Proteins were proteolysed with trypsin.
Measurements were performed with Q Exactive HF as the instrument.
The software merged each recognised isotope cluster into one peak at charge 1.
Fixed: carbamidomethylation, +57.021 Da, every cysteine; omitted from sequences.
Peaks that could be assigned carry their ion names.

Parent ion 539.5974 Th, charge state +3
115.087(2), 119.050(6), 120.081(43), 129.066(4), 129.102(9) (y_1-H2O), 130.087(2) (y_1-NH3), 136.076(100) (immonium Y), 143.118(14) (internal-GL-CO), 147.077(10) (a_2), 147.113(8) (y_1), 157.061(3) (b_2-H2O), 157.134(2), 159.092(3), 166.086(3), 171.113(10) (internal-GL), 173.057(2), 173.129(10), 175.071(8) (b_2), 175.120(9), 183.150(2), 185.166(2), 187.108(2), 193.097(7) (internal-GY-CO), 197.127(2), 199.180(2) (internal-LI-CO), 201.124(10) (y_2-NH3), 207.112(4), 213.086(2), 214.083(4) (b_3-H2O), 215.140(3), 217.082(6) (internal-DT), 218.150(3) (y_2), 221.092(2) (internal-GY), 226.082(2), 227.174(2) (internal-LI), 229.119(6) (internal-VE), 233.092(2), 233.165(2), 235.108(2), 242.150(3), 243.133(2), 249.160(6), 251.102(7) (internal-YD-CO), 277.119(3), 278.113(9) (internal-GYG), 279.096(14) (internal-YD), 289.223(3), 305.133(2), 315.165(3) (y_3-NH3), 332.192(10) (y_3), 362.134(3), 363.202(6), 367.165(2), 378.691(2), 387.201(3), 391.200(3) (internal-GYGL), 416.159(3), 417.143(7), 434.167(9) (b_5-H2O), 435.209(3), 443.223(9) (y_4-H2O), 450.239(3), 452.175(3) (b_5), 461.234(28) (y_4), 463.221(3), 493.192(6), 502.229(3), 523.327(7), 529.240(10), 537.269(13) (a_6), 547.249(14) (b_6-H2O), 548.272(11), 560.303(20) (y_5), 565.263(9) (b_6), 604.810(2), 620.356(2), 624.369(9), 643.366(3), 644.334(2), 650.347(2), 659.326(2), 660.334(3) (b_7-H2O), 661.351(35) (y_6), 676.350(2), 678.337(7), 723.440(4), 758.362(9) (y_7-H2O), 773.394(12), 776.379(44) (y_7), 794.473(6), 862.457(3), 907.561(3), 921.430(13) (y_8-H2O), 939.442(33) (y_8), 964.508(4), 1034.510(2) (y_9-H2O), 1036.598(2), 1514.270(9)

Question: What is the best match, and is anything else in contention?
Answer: SSGYGLIYDTVENAK (0.99)